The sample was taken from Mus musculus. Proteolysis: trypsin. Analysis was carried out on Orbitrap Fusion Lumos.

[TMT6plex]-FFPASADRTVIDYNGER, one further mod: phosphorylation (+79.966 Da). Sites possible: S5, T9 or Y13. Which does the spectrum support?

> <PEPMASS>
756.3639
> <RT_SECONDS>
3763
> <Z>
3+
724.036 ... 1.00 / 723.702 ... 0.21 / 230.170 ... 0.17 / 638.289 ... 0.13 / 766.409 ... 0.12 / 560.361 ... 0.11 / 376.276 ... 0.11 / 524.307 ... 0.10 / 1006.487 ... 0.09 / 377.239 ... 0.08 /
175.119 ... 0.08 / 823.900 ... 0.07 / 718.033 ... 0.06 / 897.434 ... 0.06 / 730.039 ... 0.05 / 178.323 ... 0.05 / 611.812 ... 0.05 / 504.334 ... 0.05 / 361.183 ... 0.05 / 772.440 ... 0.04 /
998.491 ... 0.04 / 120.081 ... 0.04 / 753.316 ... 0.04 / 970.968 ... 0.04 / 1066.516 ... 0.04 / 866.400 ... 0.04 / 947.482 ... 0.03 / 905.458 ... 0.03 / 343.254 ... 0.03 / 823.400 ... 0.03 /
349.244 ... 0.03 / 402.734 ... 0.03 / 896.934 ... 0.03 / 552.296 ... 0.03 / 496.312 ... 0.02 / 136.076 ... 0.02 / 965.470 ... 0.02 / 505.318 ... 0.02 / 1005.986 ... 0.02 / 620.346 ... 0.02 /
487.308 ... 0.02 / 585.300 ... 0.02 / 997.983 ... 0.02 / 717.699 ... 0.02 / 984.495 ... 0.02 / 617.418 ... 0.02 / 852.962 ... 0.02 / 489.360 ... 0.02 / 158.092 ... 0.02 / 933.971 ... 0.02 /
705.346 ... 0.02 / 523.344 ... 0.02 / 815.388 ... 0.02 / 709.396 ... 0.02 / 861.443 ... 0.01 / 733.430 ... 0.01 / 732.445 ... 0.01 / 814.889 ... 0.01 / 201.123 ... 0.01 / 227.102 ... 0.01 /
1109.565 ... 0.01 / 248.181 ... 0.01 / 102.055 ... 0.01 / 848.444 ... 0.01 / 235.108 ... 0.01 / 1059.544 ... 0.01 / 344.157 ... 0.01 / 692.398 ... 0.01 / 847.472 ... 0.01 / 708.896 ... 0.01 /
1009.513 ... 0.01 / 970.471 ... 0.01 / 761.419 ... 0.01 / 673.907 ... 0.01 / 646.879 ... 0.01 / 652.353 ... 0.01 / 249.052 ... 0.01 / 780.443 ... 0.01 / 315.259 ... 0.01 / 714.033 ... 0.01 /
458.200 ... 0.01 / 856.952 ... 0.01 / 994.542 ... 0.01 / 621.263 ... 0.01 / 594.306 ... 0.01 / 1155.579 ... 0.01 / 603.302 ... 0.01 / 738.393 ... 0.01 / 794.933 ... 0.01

The residue carrying it is S5: [TMT6plex]-FFPAS[Phospho]ADRTVIDYNGER. S5 accounts for y10^2 at 611.812 and y9 at 1066.516, which T9 cannot do. Localization to S5 is in line with y5 at 638.289, y6 at 753.316 and y9 at 1066.516; localization to Y13 is not.

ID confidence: 99%
Fragment annotation: 102.055 is Imm-E; 120.081 is Imm-F; 136.076 is Imm-Y; 158.092 is y1-NH3; 175.119 is y1; 230.170 is tag ion; 344.157 is y3-NH3; 349.244 is a1; 361.183 is y3; 377.239 is b1; 458.200 is y4-NH3; 496.312 is a2; 524.307 is b2; 552.296 is b8-H3PO4^2; 603.302 is y10-NH3^2; 611.812 is y10^2; 621.263 is y5-NH3; 638.289 is y5; 652.353 is b10-H3PO4^2; 692.398 is b4; 708.896 is b11-H3PO4^2; 709.396 is b11-H3PO4^2 13C; 723.702 is prec-H3PO4^3; 753.316 is y6; 761.419 is b5-H3PO4; 766.409 is b12-H3PO4^2; 823.400 is y15-H3PO4^2; 866.400 is y7; 896.934 is b13^2; 947.482 is b7-H3PO4; 965.470 is y8; 1066.516 is y9